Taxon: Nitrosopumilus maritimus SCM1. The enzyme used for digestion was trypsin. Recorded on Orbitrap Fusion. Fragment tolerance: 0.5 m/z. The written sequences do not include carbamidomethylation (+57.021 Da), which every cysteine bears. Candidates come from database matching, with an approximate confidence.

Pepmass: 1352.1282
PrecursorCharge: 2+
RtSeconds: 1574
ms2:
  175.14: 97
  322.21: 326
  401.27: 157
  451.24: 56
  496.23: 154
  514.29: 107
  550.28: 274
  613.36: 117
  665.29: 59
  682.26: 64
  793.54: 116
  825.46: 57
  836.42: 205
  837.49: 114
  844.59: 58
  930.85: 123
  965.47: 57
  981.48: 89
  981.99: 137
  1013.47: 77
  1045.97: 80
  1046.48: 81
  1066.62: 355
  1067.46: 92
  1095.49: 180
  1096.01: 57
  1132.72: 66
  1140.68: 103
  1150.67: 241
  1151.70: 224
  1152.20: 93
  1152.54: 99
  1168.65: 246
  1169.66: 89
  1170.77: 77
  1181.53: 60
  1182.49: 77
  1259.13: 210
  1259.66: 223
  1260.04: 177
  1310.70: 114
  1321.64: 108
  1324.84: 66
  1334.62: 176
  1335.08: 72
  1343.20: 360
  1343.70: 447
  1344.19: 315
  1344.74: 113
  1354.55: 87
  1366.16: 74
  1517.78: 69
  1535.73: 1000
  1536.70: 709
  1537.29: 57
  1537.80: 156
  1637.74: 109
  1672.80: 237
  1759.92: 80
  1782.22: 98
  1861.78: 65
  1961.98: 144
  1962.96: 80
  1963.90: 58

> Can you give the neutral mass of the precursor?
Subtract 1.00728 from the m/z and multiply the result by 2: 2702.242 Da.

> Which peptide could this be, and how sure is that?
{"ADLTLVETTSHPQEDTEGNDVEFR": "almost certain, 99%"}

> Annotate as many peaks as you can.
y1 at 175.14 | y2 at 322.21 | b4 at 401.27 | y3 at 451.24 | b5-H2O at 496.23 | b5 at 514.29 | y4 at 550.28 | b6 at 613.36 | y5 at 665.29 | b8-H2O at 825.46 | y7 at 836.42 | y7 isotope at 837.49 | y16++ at 930.85 | y8 at 965.47 | y17++ at 981.48 | b10-H2O at 1013.47 | y18++ at 1045.97 | y9 at 1066.62 | y9 isotope at 1067.46 | y19++ at 1095.49 | a11 at 1140.68 | b11-H2O at 1150.67 | y20++ at 1152.20 | b11 at 1168.65 | b11 isotope at 1169.66 | y10 at 1181.53 | y22++ at 1259.13 | y11 at 1310.70 | precursor-H2O++ at 1343.20 | y13-H2O at 1517.78 | y13 at 1535.73 | y13 isotope at 1536.70 | b15 at 1637.74 | y14 at 1672.80 | y15 at 1759.92 | y17 at 1961.98 | y17 isotope at 1962.96

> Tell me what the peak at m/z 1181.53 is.
The peak at m/z 1181.53 is y10: the last 10 residues (DTEGNDVEFR), charge 1+.

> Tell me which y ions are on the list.
y1, y2, y3, y4, y5, y7, y8, y9, y10, y11, y13, y14, y15, y16, y17, y18, y19, y20 and y22.